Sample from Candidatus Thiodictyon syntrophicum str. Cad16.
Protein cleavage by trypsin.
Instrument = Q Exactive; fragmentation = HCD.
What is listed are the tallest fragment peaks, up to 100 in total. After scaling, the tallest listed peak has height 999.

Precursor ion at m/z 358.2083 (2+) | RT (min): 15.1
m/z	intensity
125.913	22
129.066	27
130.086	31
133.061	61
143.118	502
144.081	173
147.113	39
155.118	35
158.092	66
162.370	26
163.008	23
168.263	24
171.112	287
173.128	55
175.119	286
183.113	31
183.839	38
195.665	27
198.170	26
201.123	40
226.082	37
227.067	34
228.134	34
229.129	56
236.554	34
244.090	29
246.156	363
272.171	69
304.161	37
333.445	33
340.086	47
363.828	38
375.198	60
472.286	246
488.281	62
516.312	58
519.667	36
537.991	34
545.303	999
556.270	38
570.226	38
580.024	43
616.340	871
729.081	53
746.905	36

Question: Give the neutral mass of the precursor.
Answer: The expression (m/z − 1.00728) × 2 evaluates to 714.402 Da.

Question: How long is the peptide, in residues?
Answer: 7 residues long.

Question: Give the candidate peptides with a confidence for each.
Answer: VAGIEAR [secure]

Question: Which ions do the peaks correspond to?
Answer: int(AG) 129.066; a2 143.118; y1-NH3 158.092; b2 171.112; y1 175.119; b3 228.134; y2-NH3 229.129; y2 246.156; y3 375.198; y4 488.281; y5 545.303; y6 616.340

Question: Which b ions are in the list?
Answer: b2 and b3.

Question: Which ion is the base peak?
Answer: The ion y5 gives the peak at m/z 545.303; it corresponds to the last 5 residues (GIEAR), charge 1+.

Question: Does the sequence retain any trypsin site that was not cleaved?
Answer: No, none.